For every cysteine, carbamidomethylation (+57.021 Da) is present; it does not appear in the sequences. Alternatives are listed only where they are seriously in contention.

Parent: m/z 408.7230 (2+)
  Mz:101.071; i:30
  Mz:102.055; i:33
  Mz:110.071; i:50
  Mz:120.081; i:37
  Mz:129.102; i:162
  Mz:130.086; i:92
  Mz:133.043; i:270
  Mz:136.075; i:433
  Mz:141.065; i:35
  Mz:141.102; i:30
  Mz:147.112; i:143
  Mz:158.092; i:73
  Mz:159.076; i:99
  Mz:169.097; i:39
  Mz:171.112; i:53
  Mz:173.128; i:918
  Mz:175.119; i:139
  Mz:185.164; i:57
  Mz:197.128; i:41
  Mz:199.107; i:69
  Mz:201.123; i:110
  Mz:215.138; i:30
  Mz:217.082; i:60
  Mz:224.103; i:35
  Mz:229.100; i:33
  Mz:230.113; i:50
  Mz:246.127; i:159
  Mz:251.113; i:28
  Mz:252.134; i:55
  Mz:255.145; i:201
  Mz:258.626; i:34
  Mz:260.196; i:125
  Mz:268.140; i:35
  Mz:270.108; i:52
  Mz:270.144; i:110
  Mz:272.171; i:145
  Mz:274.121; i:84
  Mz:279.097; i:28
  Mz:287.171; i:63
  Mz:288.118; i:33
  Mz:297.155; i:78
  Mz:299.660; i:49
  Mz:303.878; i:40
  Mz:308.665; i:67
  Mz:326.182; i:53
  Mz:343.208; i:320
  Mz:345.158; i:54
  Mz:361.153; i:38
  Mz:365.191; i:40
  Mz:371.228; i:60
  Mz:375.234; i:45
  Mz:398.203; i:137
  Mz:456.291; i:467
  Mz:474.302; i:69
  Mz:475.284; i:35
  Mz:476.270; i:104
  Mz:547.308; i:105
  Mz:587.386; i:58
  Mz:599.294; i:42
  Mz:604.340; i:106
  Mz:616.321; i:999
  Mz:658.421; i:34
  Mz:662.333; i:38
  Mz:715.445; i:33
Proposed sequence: SLCLAPR [0.98]
Modified residues: only the fixed ones
Calculated monoisotopic mass: 815.4324 Da
Mass error: -1.1 ppm
Bonds covered: 5 of 6
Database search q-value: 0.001
Taxon: Homo sapiens
Precursor neutral mass: 815.431 Da
Residues the ladder does not order: S1-L2
Peak identities:
133.043  C(cam) immonium
141.102  int AP-CO
158.092  y1-NH3
169.097  int AP
173.128  a2
175.119  y1
201.123  b2
246.127  int LC-CO
255.145  y2-NH3
272.171  y2
274.121  int LC
308.665  y5²⁺
326.182  y3-NH3
343.208  y3
345.158  int CLA
361.153  b3
456.291  y4
599.294  y5-NH3
616.321  y5

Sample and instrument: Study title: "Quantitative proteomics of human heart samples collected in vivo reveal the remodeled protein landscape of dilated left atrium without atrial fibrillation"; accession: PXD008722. Material from Homo sapiens was analysed. Experimental condition: material: right atrium biopsy; clinical group: mitral valve regurgitation; fraction: 12. The protease here was trypsin. For these measurements the instrument was Q Exactive and fragmentation was done by HCD.